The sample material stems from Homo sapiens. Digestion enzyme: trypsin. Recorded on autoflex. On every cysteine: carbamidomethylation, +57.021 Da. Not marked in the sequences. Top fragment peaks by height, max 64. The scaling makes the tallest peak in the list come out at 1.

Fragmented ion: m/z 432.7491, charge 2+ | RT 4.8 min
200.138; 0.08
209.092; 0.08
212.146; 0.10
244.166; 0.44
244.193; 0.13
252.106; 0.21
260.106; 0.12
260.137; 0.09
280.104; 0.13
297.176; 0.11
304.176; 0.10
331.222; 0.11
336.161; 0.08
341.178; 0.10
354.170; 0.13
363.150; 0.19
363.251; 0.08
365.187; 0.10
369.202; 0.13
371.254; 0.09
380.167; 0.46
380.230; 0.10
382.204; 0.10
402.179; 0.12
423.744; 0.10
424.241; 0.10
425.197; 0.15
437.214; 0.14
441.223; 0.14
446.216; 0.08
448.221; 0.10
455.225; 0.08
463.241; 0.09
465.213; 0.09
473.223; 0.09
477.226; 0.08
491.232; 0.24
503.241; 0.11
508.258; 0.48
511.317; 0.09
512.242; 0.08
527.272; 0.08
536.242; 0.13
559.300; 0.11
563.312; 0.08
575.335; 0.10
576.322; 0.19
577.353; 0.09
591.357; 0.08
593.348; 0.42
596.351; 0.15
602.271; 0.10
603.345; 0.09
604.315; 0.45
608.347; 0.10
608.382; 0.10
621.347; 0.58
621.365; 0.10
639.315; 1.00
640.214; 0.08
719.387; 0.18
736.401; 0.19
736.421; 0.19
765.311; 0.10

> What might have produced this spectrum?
{"KQNHLPK": "highly likely, 90%"}

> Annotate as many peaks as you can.
621.347 (b5); 508.258 (b4); 380.167 (internal QNH); 604.315 (b5-NH3); 244.166 (y2); 593.348 (a5); 491.232 (b4-NH3); 736.401 (y6); 719.387 (y6-NH3); 354.170 (b3-NH3); 424.241 (precursor-NH3 2+); 608.347 (y5); 423.744 (precursor-H2O 2+); 603.345 (b5-H2O)